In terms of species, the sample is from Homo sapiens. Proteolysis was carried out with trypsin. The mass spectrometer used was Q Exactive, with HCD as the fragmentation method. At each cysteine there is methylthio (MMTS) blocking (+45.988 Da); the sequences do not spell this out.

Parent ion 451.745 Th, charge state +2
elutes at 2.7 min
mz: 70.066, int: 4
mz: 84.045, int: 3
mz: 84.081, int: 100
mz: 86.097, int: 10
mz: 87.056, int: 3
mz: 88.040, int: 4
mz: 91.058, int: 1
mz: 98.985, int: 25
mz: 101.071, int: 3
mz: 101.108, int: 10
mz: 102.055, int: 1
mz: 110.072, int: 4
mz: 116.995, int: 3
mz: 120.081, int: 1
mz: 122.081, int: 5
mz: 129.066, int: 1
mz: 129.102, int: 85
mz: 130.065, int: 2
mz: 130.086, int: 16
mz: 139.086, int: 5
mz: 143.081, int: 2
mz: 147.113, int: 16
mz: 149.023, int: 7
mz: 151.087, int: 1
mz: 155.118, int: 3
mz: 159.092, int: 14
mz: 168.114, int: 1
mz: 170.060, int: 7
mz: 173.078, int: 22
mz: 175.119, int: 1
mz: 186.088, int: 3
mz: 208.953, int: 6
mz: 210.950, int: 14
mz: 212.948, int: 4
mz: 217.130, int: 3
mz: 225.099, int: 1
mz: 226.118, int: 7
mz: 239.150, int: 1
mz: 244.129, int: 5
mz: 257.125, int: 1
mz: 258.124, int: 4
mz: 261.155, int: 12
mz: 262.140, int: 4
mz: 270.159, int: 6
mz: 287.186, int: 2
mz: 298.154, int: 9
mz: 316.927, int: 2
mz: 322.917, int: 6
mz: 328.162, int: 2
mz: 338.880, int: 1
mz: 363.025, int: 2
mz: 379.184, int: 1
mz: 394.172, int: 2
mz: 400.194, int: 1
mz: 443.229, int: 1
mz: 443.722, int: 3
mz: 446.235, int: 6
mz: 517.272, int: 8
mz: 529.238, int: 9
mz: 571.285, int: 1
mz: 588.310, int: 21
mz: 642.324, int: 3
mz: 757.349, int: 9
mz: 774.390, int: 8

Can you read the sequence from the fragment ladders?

A neutral mass of 901.475 Da follows from the precursor at m/z 451.745 with charge 2+.

y series from the C-terminal end, starting value H2O + H+ (19.018):
y1 147.113: +128.095 = K
y2 261.155: +114.042 = N
y4 446.235: +185.080 = perhaps A + N, or G + Q (order unknown)
y5 517.272: +71.037 = A
y6 588.310: +71.038 = A
y7 774.390: +186.080 = W
Gap from the last y ion to MH+: 128.09 = K

These steps get as far as KWAA<gap 185.080>NK, leaving the gaps open.

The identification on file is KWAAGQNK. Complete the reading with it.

185.080 Da is GQ, whose residues add up to 185.080.
Its calculated mass is 901.477 Da, and the precursor gives 901.475.

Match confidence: 99%
Matched peaks: 84.045 = immonium Q-NH3, 84.081 = immonium K-NH3, 87.056 = immonium N, 101.071 = immonium Q, 101.108 = a(1), 129.102 = y(1)-H2O, 130.086 = y(1)-NH3, 147.113 = y(1), 159.092 = immonium W, 244.129 = y(2)-NH3, 257.125 = int. AGQ, 261.155 = y(2), 287.186 = a(2), 298.154 = b(2)-NH3, 328.162 = int. AAGQ, 379.184 = y(7)-NH3++, 443.229 = parent-NH3++, 446.235 = y(4), 517.272 = y(5), 571.285 = y(6)-NH3, 588.310 = y(6), 774.390 = y(7)